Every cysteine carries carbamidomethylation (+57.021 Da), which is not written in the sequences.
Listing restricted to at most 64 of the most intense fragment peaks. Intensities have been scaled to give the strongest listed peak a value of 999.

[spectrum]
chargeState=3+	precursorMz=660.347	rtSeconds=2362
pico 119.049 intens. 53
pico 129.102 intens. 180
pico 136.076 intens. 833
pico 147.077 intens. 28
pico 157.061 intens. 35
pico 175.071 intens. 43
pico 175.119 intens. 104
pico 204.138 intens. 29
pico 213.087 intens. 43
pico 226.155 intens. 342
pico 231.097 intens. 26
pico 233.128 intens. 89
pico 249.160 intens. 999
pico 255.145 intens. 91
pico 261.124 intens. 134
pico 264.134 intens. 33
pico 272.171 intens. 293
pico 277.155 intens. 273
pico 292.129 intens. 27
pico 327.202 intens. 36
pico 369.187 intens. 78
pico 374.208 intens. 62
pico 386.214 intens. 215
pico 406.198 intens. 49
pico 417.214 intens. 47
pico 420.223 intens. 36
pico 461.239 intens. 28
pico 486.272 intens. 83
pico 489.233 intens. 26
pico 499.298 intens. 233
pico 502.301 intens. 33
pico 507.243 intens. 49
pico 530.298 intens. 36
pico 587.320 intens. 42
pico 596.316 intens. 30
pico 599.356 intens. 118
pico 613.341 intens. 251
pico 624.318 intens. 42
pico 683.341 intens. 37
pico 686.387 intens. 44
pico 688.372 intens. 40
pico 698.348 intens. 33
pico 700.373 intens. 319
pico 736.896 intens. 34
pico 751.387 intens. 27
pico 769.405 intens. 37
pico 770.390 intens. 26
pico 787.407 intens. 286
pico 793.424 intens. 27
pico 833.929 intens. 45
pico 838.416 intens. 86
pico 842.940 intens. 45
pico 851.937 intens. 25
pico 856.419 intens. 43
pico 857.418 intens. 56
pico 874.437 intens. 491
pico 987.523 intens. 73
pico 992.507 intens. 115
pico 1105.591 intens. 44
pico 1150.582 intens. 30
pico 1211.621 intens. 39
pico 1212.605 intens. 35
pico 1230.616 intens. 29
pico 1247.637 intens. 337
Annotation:
136.076	Y immonium
147.077	internal-SS-CO
157.061	internal-SS-H2O
175.071	internal-SS
175.119	y1
213.087	internal-ET-H2O
226.155	internal-PK
231.097	internal-ET
233.128	internal-PY-CO
249.160	a2
255.145	y2-NH3
261.124	internal-PY
272.171	y2
277.155	b2
327.202	internal-TPK
369.187	y3-NH3
374.208	internal-PYI
386.214	y3
406.198	b3
461.239	internal-PYIS
486.272	internal-PKPY
489.233	b4-H2O
499.298	y4
502.301	internal-KPYI
507.243	b4
596.316	y5-NH3
599.356	internal-PKPYI
613.341	y5
624.318	y11 2+
683.341	y6-NH3
686.387	internal-PKPYIS
688.372	y12 2+
700.373	y6
736.896	y13 2+
787.407	y7
842.940	y15-H2O 2+
851.937	y15 2+
856.419	y8-H2O
857.418	y8-NH3
874.437	y8
987.523	y9
992.507	b8
1105.591	b9
1150.582	y10
1230.616	y11-NH3
1247.637	y11
Best hit: YLETPKPYISSSNLNPR
Probability correct: 99%
Mods: none; Intensity explained: 89%; Species: Homo sapiens

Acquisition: The sample comes from Homo sapiens. Fragmentation mode: HCD.